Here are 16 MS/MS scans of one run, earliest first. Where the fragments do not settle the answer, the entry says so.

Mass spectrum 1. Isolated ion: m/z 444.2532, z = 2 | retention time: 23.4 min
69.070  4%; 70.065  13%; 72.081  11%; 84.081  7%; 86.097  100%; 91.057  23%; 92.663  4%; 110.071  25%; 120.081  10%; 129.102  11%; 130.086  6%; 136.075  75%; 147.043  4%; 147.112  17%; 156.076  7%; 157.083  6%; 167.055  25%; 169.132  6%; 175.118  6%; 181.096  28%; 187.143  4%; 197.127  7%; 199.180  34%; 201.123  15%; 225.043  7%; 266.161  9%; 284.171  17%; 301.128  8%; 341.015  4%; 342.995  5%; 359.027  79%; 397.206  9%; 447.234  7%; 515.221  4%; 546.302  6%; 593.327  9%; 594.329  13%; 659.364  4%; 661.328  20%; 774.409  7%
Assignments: imm. V 72.081; imm. K-NH3 84.081; imm. L/I 86.097; imm. H 110.071; y1-H2O 129.102; y1-NH3 130.086; imm. Y 136.075; y1 147.112; a2 199.180; y2-H2O 266.161; y2 284.171; YH internal 301.128; y3 447.234; DVYH internal 515.221; y4 546.302; y5 661.328; y6 774.409
Proposed sequence: IIDVYHK
Match confidence: 99%

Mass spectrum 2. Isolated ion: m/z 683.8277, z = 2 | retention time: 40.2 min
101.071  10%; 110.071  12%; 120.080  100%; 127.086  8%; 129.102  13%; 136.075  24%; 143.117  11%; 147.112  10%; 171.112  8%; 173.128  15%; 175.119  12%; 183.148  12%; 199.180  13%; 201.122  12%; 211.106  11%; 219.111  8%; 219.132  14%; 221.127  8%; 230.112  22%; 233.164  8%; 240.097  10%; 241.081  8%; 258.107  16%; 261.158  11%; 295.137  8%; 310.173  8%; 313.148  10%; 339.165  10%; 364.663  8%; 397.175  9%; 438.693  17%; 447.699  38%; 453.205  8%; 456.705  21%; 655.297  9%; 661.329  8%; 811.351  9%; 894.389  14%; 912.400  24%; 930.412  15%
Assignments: a1 101.071; imm. F 120.080; AV-CO internal 143.117; AV internal 171.112; y2-H2O 201.122; FA internal 219.111; y2 219.132; a2 230.112; b2-H2O 240.097; b2-NH3 241.081; b2 258.107; PSQ internal 313.148; b8-H2O 811.351; b9-H2O 912.400; b9 930.412
Proposed sequence: QEPSQGTTTFAVT
Match confidence: 75%
Competing matches: other (25%)

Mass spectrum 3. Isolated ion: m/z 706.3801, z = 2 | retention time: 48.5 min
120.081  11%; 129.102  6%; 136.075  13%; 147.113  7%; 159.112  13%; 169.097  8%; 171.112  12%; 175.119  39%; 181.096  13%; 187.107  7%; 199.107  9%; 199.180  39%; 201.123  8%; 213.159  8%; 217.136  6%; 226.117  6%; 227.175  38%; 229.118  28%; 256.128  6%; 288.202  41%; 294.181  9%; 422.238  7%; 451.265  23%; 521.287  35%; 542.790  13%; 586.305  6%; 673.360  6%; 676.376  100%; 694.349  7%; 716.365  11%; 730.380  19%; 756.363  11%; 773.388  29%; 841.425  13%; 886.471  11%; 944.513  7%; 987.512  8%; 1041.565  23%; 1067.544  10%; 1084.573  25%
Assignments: y1 175.119; a2 201.123; b2 229.118; y10 2+ 542.790; y6 716.365; y7-NH3 756.363; y7 773.388; y8 886.471; y9 987.512; y10-NH3 1067.544; y10 1084.573
Proposed sequence: IDVPTLGPK[+43.0058]EGSR
Match confidence: 80%
Competing matches: other (20%)

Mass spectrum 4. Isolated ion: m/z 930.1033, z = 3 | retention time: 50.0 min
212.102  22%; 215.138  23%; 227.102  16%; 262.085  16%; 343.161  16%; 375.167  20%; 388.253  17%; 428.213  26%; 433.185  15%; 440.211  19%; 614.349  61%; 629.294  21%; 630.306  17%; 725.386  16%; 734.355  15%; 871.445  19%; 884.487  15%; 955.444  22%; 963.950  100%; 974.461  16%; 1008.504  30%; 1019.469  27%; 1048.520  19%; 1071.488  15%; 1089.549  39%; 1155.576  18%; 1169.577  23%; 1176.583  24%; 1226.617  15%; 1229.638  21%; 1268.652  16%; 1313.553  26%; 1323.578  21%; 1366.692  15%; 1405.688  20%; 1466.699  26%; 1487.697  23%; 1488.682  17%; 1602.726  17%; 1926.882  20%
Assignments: PN internal 212.102; b2 215.138; PE internal 227.102; C[+57.0215]T internal 262.085; NLD internal 343.161; b3 375.167; y3 388.253; C[+57.0215]TK[+43.0058] internal 433.185; PNLD internal 440.211; y5 614.349; y6-NH3 725.386; b6 734.355; y7 871.445; y16-NH3 2+ 955.444; y16 2+ 963.950; y8 1008.504; y17-NH3 2+ 1019.469; y18 2+ 1071.488; y9 1155.576; b10-NH3 1169.577; y10 1226.617; y12 1487.697; y13 1602.726; y16 1926.882
Proposed sequence: TIC[+57.0215]TK[+43.0058]SQPNLDTC[+57.0215]AFHEQPELQK
Match confidence: 90%

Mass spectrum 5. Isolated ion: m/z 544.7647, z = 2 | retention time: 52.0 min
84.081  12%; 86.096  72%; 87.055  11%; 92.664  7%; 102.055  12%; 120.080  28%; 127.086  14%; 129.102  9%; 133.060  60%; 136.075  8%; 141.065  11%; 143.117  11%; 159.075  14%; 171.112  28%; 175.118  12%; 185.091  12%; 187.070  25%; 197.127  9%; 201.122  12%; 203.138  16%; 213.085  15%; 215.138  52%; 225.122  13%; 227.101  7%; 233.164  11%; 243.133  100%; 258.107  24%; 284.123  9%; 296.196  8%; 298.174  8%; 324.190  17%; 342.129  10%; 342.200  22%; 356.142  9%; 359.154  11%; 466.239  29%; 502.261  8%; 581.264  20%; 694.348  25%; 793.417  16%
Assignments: imm. L/I 86.096; imm. N 87.055; imm. E 102.055; imm. F 120.080; y1 133.060; b2 185.091; GPE internal 284.123; b3 298.174; PEE internal 356.142; b5 502.261
Proposed sequence: SPIFGPEEVN
Match confidence: 55%
Competing matches: other (45%)

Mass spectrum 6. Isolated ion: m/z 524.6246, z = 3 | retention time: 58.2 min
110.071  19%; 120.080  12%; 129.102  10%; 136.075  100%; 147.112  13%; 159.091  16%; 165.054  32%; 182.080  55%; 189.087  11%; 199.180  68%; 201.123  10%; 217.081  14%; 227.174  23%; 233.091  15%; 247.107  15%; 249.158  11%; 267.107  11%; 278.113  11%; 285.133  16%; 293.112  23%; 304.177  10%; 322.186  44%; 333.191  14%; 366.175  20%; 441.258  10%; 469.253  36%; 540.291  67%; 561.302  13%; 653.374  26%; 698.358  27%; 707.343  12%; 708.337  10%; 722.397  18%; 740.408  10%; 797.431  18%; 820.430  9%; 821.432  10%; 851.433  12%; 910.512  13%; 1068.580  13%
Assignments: imm. H 110.071; y1-H2O 129.102; imm. Y 136.075; y1 147.112; imm. W 159.091; a2 199.180; b2 227.174; y2 333.191; VHE internal 366.175; b5 561.302; y5 698.358; y6 797.431; y7 910.512; y9 1068.580
Proposed sequence: IIYNGTLVHEVWK
Match confidence: 99%

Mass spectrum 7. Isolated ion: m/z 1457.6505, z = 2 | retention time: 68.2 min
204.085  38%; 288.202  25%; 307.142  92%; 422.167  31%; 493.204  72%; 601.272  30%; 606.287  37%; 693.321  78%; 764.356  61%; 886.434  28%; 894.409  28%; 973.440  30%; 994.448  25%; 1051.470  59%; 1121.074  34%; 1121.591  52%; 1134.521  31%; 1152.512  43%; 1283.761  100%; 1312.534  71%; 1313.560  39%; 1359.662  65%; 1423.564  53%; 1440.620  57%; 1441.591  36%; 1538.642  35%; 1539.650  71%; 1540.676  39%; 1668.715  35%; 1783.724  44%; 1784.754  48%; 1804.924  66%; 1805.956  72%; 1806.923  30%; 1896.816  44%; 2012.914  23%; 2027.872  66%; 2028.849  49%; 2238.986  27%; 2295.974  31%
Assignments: y2 307.142; y3 422.167; y4 493.204; b7-H2O 601.272; y5 606.287; y6 693.321; y7 764.356; b10 886.434; y9 994.448; y10 1051.470; y11-H2O 1134.521; y11 1152.512; y12 1312.534; y13-NH3 1423.564; y13 1440.620; y14 1539.650; y15 1668.715; y16 1783.724; y17 1896.816; y18 2027.872
Proposed sequence: AAFGQGSGPIMLDEVQC[+57.0215]TGTEASLADC[+57.0215]K isolated at M+1
Match confidence: 80%
Competing matches: other (20%)

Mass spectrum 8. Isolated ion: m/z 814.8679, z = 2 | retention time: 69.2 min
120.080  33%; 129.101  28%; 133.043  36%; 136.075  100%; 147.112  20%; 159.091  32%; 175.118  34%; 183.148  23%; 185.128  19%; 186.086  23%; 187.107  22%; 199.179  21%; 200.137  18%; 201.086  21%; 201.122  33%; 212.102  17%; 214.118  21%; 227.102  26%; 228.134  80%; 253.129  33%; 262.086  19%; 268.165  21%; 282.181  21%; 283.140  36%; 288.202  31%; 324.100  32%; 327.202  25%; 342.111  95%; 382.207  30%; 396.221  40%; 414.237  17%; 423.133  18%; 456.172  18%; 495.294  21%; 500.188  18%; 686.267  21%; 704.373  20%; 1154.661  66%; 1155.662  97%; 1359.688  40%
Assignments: imm. C(cam) 133.043; imm. Y 136.075; a2 200.137; b2 228.134; y2-H2O 324.100; b3 327.202; y2 342.111; b4-H2O 396.221; b4 414.237; b5-H2O 495.294
Proposed sequence: INVSVVMAEADGTC[+57.0215]Y
Match confidence: 90%

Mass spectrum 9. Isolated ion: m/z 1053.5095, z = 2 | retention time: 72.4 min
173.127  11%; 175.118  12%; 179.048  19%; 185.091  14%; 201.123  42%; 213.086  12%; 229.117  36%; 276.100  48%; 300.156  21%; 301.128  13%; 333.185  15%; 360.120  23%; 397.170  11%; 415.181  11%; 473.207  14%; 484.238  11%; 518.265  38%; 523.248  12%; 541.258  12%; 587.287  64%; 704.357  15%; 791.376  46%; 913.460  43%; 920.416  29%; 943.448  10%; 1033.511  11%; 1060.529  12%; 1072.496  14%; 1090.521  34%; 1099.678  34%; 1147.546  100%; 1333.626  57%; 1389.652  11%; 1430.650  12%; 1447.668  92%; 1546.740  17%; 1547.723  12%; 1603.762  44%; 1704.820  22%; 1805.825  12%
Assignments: y1 175.118; y4-NH3 473.207; y5 587.287; y8 943.448; y9 1072.496; y12 1389.652
Proposed sequence: PVNDKYSMVELQDPNSNR
Match confidence: 75%
Competing matches: other (25%)

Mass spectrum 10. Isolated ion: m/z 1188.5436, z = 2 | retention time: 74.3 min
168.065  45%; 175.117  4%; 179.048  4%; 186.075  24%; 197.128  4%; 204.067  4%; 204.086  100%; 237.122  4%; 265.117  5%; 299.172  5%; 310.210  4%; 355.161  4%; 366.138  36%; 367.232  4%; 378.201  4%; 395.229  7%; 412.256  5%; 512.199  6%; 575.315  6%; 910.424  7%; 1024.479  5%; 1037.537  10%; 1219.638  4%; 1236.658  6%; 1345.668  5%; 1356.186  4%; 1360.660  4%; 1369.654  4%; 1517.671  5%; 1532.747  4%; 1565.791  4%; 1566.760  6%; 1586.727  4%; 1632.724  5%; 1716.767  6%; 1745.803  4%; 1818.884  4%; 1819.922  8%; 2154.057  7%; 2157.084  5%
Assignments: y1 175.117; y13-H2O 1345.668; b15 1517.671
Proposed sequence: LPDAYSGGHDSSSRSHRYGGGGR
Match confidence: 25%
Competing matches: WVSTSVESMDWDSAIQTGFTK isolated at M+1 (15%); other (60%)

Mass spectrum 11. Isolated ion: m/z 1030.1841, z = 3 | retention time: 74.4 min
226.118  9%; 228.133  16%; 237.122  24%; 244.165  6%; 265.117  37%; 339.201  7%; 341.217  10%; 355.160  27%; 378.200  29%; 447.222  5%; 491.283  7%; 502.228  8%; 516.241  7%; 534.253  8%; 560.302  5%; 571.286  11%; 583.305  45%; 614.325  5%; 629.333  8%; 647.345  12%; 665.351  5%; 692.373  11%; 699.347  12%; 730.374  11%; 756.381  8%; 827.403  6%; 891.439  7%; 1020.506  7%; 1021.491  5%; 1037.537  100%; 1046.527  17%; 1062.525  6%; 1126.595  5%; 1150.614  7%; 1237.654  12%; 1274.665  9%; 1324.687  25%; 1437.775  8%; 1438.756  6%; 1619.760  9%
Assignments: y8-NH3 1020.506; y8 1037.537; y10 1237.654
Proposed sequence: FKPDC[+57.0215]VNVEEVLPHWLSWLPLHEDK isolated at M+1
Match confidence: 25%
Competing matches: TC[+57.0215]APVAVLQGHSASITSIQFC[+57.0215]PSTKGTNR (20%); other (55%)

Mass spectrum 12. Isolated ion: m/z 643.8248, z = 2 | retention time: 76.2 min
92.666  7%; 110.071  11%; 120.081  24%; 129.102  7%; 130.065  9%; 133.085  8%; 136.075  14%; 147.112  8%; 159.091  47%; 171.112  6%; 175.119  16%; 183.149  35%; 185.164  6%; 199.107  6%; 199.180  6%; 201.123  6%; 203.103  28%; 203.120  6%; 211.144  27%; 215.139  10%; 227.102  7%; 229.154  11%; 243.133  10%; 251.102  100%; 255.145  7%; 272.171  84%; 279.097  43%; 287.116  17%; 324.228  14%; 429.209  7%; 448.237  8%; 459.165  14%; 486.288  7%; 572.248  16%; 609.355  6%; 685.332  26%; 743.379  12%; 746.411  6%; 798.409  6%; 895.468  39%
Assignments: imm. H 110.071; imm. Y 136.075; LG internal 171.112; LP-CO internal 183.149; LP internal 211.144; a2 251.102; b2 279.097; y2 287.116; LPI internal 324.228; y8 2+ 448.237; y4 459.165; y5 572.248; PILLGD internal 609.355; y6 685.332; y7 798.409; y8 895.468
Proposed sequence: DYLPILLGDHM
Match confidence: 99%

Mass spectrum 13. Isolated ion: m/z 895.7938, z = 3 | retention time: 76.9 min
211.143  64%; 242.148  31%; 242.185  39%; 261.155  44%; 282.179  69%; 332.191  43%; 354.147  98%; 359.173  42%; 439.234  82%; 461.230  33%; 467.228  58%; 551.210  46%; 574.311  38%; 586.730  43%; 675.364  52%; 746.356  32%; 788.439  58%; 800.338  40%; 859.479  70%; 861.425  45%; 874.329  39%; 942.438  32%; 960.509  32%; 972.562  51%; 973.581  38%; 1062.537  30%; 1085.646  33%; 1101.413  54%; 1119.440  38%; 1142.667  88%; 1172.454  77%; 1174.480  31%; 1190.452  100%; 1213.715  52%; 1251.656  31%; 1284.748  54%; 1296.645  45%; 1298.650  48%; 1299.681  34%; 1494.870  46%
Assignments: PL internal 211.143; AGI internal 242.148; y2 261.155; APL internal 282.179; y3 332.191; y4 461.230; b11-H2O 2+ 551.210; y5 574.311; b12-H2O 2+ 586.730; y6 675.364; y7 788.439; b17 2+ 800.338; y8 859.479; b8 874.329; y9 972.562; y10 1085.646; b11-H2O 1101.413; b11 1119.440; y11 1142.667; b12-H2O 1172.454; b12 1190.452; y12 1213.715; y13 1284.748; y15 1494.870
Proposed sequence: C[+57.0215]TESHTGTSASAPLAAGIIALTLEANK isolated at M+1
Match confidence: 99%

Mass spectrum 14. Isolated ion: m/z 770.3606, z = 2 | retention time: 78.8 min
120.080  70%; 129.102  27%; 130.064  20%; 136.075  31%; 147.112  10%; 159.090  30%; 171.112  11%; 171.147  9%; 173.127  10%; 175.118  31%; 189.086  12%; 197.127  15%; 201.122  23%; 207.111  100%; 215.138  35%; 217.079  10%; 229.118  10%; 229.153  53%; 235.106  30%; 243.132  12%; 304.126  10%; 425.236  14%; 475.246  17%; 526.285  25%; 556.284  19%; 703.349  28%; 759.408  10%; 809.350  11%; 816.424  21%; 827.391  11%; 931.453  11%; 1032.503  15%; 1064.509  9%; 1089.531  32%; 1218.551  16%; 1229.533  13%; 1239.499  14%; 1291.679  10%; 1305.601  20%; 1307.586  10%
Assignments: imm. F 120.080; y1 175.118; SE-CO internal 189.086; DL-CO internal 201.122; a2 207.111; SE internal 217.079; DL internal 229.118; b2 235.106; b3-H2O 304.126; y4 556.284; y5 703.349; y6 816.424; y7 931.453; y8 1032.503; y9 1089.531; y11 1305.601
Proposed sequence: SFSEGTDLFSFFR
Match confidence: 99%

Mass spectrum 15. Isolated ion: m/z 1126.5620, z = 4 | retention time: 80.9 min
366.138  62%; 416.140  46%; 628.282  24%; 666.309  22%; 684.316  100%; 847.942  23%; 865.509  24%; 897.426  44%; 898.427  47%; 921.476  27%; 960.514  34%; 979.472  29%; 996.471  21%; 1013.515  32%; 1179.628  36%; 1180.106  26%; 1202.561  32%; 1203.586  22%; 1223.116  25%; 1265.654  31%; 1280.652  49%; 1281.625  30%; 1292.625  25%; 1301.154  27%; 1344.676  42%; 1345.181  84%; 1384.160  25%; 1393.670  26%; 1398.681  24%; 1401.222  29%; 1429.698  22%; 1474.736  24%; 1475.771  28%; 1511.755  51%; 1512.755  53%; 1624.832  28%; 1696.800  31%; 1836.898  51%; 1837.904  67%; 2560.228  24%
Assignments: b14-NH3 2+ 898.427; y19 2+ 1179.628; y21 2+ 1280.652; y22 2+ 1345.181; b22-H2O 2+ 1384.160; y23-NH3 2+ 1429.698; y12 1475.771; b12 1512.755
Proposed sequence: VYERLLYVTC[+57.0215]SQNWEAMGNHFWIKQC[+57.0215]IELLLAVC[+57.0215]EK isolated at M+2
Match confidence: 50%
Competing matches: other (50%)

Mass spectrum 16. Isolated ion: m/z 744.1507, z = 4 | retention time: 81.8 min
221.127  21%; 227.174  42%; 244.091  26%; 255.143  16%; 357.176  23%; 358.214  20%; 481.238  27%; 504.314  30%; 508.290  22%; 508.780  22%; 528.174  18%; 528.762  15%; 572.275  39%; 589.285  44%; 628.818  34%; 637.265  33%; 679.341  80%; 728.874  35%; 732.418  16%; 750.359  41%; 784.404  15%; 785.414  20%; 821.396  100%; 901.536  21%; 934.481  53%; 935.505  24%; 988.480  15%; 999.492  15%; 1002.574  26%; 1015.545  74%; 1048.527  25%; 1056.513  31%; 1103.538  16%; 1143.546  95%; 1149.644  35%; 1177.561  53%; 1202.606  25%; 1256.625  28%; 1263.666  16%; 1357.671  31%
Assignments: no ion series assigned
Proposed sequence: none found

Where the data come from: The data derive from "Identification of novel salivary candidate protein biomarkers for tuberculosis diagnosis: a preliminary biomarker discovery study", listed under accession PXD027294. The analysed material came from Homo sapiens. The sample: material: saliva. The proteins had been digested by trypsin. Run on Q Exactive, fragmented with HCD.